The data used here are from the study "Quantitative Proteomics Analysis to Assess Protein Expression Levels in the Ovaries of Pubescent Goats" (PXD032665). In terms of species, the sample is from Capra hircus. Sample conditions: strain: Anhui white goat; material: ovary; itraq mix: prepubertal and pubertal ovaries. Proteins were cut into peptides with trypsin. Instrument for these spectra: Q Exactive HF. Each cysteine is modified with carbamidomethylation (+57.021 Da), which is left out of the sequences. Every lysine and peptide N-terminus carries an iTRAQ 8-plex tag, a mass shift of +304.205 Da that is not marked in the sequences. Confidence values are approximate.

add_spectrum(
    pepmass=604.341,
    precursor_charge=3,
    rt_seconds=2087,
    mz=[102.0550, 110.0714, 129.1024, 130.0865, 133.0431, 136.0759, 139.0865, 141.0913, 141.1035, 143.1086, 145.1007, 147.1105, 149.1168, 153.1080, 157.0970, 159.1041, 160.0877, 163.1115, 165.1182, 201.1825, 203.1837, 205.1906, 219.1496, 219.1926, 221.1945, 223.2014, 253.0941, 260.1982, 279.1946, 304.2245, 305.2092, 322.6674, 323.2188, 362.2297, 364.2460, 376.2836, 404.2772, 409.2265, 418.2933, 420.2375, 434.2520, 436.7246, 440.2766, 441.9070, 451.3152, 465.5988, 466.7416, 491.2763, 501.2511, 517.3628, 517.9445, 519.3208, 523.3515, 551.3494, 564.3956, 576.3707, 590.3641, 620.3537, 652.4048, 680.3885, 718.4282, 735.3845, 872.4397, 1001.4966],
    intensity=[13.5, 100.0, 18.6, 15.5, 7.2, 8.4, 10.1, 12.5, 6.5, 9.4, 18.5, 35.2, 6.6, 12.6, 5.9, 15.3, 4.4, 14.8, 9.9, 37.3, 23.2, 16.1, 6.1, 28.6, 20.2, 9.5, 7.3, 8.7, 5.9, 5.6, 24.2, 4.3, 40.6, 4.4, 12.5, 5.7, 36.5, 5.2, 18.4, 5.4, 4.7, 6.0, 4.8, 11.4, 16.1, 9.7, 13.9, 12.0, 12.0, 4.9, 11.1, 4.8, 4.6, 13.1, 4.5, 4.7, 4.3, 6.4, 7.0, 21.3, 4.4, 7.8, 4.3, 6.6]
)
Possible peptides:
1. VFEHDSVELK [very high, 99%]
Mods: only the fixed ones; Chemical formula: C68[13C]14H131N19[15N]2O24; Calculated mass: 1810.0086 Da; Explained intensity: 34%; Backbone bonds with an ion: 7 of 9; Order taken from the database: S6-E8
Peak identities:
- imm(E), 102.0550
- imm(H), 110.0714
- intact tag, 305.2092
- a1+, 376.2836
- b1+, 404.2772
- b4++, 409.2265
- y5++, 440.2766
- y1+, 451.3152
- b5++, 466.7416
- b6-H2O++, 501.2511
- a2+, 523.3515
- b2+, 551.3494
- y2+, 564.3956
- a3+, 652.4048
- b3+, 680.3885
- b6-H2O+, 1001.4966